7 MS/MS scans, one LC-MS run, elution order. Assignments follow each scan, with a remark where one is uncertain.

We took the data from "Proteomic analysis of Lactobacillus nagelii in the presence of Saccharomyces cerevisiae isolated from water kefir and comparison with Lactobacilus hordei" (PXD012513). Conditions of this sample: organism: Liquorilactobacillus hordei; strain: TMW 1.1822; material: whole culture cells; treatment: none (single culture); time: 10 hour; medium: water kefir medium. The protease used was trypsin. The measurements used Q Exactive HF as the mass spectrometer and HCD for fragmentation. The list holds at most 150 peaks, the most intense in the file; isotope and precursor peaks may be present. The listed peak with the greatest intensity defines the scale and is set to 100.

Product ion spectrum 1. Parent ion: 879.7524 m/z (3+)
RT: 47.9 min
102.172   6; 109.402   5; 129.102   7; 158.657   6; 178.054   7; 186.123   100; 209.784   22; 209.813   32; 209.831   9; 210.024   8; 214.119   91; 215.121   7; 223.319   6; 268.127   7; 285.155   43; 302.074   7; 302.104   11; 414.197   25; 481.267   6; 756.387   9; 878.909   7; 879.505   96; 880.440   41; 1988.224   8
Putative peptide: unassigned

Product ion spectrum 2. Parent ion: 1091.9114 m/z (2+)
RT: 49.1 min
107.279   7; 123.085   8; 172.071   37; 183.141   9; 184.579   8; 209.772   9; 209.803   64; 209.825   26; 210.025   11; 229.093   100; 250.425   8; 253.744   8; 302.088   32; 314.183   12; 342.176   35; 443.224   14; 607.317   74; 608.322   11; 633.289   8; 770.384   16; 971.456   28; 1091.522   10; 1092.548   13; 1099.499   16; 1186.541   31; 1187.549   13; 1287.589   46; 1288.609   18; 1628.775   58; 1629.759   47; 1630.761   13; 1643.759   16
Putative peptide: unassigned

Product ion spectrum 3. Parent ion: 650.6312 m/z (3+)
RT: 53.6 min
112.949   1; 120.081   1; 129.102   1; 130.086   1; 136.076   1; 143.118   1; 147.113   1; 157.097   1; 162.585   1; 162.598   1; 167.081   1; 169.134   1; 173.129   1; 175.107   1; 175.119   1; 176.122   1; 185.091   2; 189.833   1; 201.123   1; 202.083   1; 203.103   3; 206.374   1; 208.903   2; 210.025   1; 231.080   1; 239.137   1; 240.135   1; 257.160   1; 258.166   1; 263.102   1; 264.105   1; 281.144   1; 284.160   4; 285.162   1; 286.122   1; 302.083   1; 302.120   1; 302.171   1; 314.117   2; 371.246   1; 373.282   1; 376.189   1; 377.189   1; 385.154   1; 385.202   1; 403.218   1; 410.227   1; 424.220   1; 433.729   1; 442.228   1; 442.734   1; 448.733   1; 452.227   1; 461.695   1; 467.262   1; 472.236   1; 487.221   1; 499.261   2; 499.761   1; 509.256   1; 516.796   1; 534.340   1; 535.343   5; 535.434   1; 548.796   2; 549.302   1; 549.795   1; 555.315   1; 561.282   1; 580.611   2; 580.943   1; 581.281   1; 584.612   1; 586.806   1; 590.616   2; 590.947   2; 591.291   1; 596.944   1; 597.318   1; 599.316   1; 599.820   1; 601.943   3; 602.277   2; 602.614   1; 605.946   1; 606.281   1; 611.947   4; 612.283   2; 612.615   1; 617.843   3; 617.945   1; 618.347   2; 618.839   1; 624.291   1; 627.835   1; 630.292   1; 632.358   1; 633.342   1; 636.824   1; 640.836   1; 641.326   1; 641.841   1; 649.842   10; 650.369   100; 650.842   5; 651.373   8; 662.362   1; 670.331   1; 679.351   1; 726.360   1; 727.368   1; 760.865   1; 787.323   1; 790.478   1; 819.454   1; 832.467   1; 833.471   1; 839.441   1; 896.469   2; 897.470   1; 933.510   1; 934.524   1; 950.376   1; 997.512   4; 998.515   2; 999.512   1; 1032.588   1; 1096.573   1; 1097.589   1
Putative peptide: no confident match

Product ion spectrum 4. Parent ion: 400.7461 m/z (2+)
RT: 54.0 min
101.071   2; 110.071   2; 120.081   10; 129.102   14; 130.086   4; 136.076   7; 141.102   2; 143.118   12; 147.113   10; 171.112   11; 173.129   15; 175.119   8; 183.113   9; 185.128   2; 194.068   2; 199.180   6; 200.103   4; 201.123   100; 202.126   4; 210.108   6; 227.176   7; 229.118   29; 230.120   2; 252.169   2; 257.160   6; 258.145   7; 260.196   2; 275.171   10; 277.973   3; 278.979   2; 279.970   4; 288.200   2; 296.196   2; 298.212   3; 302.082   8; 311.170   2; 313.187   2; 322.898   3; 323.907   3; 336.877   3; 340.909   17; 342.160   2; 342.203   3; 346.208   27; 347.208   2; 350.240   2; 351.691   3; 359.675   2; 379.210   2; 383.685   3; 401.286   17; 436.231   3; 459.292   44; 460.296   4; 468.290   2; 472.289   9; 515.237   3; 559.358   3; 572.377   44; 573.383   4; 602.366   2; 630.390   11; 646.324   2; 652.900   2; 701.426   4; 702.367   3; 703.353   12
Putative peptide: DLILAQK (good)
Modified residues: none; From protein: Dihydroorotase (pyrC, A0A3S6QT03)
Explained peaks:
- 147.113: y1
- 275.171: y2
- 346.208: y3
- 459.292: y4
- 572.377: y5
- 229.118: b2
- 342.203: b3
- 129.102: y1-H2O
- 130.086: y1-NH3
- 257.160: y2-H2O
- 258.145: y2-NH3
- 201.123: a2
- 185.128: internal LA
- 199.180: internal LI-CO
- 200.103: internal AQ
- 227.176: internal LI
- 298.212: internal ILA
- 313.187: internal LAQ
- 101.071: Imm-Q
- 202.126: a2 13C
- 230.120: b2 13C
- 347.208: y3 13C
- 460.296: y4 13C
- 573.383: y5 13C

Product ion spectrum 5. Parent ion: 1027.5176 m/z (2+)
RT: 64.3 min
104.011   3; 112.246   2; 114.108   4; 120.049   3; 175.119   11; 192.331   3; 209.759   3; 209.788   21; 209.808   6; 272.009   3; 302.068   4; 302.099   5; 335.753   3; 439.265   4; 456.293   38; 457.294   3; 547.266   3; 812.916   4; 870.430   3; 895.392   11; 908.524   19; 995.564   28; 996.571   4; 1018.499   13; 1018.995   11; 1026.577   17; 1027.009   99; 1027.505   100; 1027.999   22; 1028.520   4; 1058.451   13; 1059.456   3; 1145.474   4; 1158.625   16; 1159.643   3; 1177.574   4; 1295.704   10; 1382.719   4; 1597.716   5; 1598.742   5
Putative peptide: unknown
A peptide near this m/z would explain some peaks: AIEDNQSHYSPNAGIPALR (2+, m/z 1027.01): y1 175.119, y4 456.293, b8 895.392, y10 995.564, b9 1058.451, y11 1158.625, y13 1382.719, b15 1597.716

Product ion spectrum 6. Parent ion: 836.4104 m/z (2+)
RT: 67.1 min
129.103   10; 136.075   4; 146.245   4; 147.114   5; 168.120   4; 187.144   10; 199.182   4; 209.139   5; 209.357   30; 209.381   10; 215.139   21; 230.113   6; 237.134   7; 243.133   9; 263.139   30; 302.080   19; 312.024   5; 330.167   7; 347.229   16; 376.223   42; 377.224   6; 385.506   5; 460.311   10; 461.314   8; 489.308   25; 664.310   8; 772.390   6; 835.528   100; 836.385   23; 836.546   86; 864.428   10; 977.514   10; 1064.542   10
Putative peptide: not identified
A peptide near this m/z would explain some peaks: LESYNSISLSAEETK (2+, m/z 835.91): y1 147.114, b2 243.133, b3 330.167, y6 664.310, y8 864.428, y9 977.514, y10 1064.542

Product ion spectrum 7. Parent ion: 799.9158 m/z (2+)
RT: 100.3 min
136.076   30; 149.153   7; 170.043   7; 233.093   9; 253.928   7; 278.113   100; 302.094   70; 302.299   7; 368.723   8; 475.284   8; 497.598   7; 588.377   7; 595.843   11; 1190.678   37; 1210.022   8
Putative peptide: YNMPSAYALLLTNK (good)
Modified residues: none; From protein: dextransucrase (BSQ49_11535, A0A3S6QRM1)
Explained peaks:
- 475.284: y4
- 588.377: y5
- 1190.678: y11
- 595.843: y11(2+)
- 278.113: b2
- 136.076: Imm-Y